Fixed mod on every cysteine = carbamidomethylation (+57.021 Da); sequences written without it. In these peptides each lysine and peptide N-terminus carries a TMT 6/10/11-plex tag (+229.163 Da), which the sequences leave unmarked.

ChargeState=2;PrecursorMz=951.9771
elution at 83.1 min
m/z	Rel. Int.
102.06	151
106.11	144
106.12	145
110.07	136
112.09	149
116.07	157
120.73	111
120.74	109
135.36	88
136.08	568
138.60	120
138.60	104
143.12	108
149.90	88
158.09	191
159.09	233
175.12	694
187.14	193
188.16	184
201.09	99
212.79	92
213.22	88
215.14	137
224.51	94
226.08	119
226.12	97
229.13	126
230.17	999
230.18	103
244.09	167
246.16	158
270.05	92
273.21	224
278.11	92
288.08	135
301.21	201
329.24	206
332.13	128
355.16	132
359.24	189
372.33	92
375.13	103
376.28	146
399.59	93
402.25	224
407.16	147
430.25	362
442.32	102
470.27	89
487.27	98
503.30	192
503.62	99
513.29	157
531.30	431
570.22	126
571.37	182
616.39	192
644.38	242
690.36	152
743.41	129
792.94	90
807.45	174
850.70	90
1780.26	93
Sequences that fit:
- AETIYYNEMAELAR 99%
Elemental formula: C81[13C]4H132N19[15N]O27S
Theoretical neutral mass: 1901.9396 Da
Species: Drosophila melanogaster
Observed mass: 1901.940 Da
Residues whose order the peaks leave open: Y6-E8, M9-E11
Annotated peaks: imm(E) = 102.06 | imm(R-NH3) = 112.09 | imm(Y) = 136.08 | y(1)-NH3+ = 158.09 | y(1)+ = 175.12 | y(2)-NH3+ = 229.13 | cleaved tag = 230.17 | y(2)+ = 246.16 | a(1)+ = 273.21 | b(1)+ = 301.21 | int EMA = 332.13 | y(3)+ = 359.24 | int NEM = 375.13 | a(2)+ = 402.25 | int YNE = 407.16 | b(2)+ = 430.25 | y(4)-H2O+ = 470.27 | a(3)+ = 503.30 | b(3)-H2O+ = 513.29 | b(3)+ = 531.30 | int YYNE = 570.22 | a(4)+ = 616.39 | b(4)+ = 644.38 | y(6)+ = 690.36 | b(5)+ = 807.45

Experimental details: Sample: Drosophila melanogaster. Sample details: material: whole embryos; time: 3-5 h after egg laying (post-MZT); extract: iPOND streptavidin pull-down of EdU-labelled nascent chromatin; multiplexed conditions: EdU pulse and thymidine chase replicates. The proteins underwent trypsin digestion. Which fragmentation method? HCD.